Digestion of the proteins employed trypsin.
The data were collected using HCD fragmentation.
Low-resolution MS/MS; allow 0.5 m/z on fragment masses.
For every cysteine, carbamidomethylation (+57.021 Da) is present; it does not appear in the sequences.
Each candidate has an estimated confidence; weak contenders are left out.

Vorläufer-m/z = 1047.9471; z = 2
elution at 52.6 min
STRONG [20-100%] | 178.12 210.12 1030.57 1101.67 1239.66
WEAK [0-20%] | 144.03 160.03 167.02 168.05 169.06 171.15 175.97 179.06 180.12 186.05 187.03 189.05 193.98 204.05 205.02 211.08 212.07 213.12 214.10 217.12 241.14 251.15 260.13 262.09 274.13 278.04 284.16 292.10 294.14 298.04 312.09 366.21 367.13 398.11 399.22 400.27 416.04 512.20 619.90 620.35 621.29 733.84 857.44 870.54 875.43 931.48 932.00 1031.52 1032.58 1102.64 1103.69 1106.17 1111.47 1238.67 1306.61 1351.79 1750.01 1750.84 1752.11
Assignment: SEEPADDLHACCFTSVTR - strong, 90%
Elemental formula: C85H131N25O33S2
Theoretical neutral mass: 2093.8783 Da
Error: +0.7 ppm
Explained intensity: 26%
Cleavages seen: 8 of 17
Precursor neutral mass: 2093.880 Da
Termini: one end was not made by the enzyme
Peak labels: y(7)+ = 870.54, y(8)+ = 1030.57, y(9)+ = 1101.67, y(10)+ = 1238.67, y(10)++ = 619.90, y(11)+ = 1351.79, y(12)++ = 733.84, y(15)+ = 1750.01, y(15)++ = 875.43, b(2)+ = 217.12, b(8)+ = 857.44, a(2)+ = 189.05, y(8)+ M+1 = 1031.52, y(9)+ M+1 = 1102.64, y(15)+ M+1 = 1750.84